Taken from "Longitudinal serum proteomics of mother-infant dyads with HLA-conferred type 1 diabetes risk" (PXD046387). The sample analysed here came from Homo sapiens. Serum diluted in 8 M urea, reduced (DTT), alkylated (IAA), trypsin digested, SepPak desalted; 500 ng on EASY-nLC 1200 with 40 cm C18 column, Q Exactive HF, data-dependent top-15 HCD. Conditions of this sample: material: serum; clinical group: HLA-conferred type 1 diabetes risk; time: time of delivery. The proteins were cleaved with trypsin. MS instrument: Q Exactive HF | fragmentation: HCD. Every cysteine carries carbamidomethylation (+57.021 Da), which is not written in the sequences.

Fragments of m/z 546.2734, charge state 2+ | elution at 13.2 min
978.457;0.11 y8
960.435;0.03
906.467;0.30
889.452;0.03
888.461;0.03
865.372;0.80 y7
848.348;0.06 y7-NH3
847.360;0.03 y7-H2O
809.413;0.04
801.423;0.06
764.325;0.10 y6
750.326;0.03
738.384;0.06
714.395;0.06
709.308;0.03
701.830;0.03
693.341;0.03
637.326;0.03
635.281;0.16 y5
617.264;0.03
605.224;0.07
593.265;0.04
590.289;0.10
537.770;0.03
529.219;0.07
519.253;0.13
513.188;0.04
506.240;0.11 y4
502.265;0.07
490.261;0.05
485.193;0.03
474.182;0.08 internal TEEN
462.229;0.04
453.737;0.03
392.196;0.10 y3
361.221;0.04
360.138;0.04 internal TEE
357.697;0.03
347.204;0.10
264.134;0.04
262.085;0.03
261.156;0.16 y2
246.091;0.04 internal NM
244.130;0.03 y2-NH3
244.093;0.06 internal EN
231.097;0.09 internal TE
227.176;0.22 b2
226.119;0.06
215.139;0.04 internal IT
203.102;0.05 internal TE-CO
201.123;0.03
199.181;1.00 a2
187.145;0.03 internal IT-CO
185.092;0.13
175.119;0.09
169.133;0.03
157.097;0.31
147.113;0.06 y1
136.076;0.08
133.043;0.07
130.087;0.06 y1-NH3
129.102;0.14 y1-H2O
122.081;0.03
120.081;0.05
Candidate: IITEENMNK
Assignment confidence: 0.99
Modifications: none | Chemical formula: C45H78N12O17S | Mass error: -0.6 ppm | Share of listed intensity explained: 58% | Backbone bonds with an ion: 8 of 8 | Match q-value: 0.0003 | Measured neutral mass: 1090.532 Da | Cleavage: one end was not made by the enzyme | Stretches of unproven order: none